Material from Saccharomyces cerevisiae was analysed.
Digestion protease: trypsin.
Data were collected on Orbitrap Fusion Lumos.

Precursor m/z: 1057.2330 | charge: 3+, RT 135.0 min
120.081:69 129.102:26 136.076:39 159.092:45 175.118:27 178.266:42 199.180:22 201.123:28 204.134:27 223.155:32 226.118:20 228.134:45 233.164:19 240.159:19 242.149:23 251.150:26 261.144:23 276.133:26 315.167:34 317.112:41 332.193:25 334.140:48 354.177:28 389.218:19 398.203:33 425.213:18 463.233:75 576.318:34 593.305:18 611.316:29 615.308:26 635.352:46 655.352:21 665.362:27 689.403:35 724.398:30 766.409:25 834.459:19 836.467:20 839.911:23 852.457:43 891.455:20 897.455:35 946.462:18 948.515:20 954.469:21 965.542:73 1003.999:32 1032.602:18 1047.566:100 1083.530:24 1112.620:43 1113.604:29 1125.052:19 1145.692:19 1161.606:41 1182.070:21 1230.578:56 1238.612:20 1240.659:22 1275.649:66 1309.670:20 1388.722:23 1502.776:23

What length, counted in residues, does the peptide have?
Length: 28 residues.

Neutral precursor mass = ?
3168.677 Da, calculated as (m/z − 1.00728) × 3.

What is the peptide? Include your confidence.
APQQSVLQLFQSVQLNINNPNFLIMQGK
Confidence: confident, 99%
Close rivals: -

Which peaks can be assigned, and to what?
120.081 is F immonium, 129.102 is y1-H2O+, 204.134 is y2+, 226.118 is internal PQ, 228.134 is internal VQ, 242.149 is internal LQ, 276.133 is internal FQ, 315.167 is y3-NH3+, 332.193 is y3+, 354.177 is internal PQQ, 389.218 is internal QLF, 425.213 is b4+, 463.233 is y4+, 576.318 is y5+, 593.305 is b6-H2O+, 611.316 is b6+, 689.403 is y6+, 724.398 is b7+, 836.467 is y7+, 852.457 is b8+, 948.515 is b9-NH3+, 965.542 is b9+, 1047.566 is y9+, 1112.620 is b10+, 1161.606 is y10+, 1240.659 is b11+, 1275.649 is y11+, 1388.722 is y12+, 1502.776 is y13+

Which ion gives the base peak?
m/z 1047.566 is identified as y9+, representing the last 9 residues (PNFLIMQGK), charge 1+.

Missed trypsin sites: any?
There are none.